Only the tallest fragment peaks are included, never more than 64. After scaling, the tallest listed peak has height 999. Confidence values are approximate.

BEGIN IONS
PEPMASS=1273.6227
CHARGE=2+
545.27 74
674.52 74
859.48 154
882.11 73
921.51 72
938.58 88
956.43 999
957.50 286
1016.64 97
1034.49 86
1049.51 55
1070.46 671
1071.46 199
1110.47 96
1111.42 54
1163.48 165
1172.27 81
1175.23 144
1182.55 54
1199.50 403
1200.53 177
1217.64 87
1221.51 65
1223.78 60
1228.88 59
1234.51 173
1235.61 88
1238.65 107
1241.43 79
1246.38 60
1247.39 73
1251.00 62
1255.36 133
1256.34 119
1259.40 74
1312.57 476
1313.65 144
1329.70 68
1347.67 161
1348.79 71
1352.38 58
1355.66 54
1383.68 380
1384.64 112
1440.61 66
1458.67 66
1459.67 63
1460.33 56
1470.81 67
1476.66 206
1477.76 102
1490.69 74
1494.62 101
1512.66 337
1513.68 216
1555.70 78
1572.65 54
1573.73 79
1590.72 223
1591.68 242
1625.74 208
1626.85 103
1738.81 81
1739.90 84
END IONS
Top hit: GQFASTSEIIEALENPGQEGGGNLK
Probability correct: 0.90
Error: +0.5 ppm | Cleavages seen: 10 of 24 | Order not shown by the fragments: G1-E8, G17-E19, G20-K25
Matched peaks:
| m/z | ion |
|---|---|
| 545.27 | y6 |
| 859.48 | y9 |
| 921.51 | b9 |
| 956.43 | y10 |
| 957.50 | y10 isotope |
| 1034.49 | b10 |
| 1070.46 | y11 |
| 1071.46 | y11 isotope |
| 1163.48 | b11 |
| 1182.55 | y12-NH3 |
| 1199.50 | y12 |
| 1200.53 | y12 isotope |
| 1234.51 | b12 |
| 1235.61 | b12 isotope |
| 1312.57 | y13 |
| 1313.65 | y13 isotope |
| 1329.70 | b13-H2O |
| 1347.67 | b13 |
| 1348.79 | b13 isotope |
| 1383.68 | y14 |
| 1384.64 | y14 isotope |
| 1458.67 | b14-H2O |
| 1476.66 | b14 |
| 1477.76 | b14 isotope |
| 1494.62 | y15-H2O |
| 1512.66 | y15 |
| 1513.68 | y15 isotope |
| 1572.65 | b15-H2O |
| 1573.73 | b15-NH3 |
| 1590.72 | b15 |
| 1591.68 | b15 isotope |
| 1625.74 | y16 |
| 1626.85 | y16 isotope |
| 1738.81 | y17 |
| 1739.90 | y17 isotope |

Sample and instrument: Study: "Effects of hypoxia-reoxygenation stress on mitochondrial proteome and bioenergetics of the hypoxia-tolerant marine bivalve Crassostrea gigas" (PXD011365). Derived from Magallana gigas. Sample details: material: gill mitochondria; extract: phosphoprotein-enriched mitochondrial proteins. Peptides were produced with trypsin as the protease. Expect fragment mass errors of up to 0.5 m/z.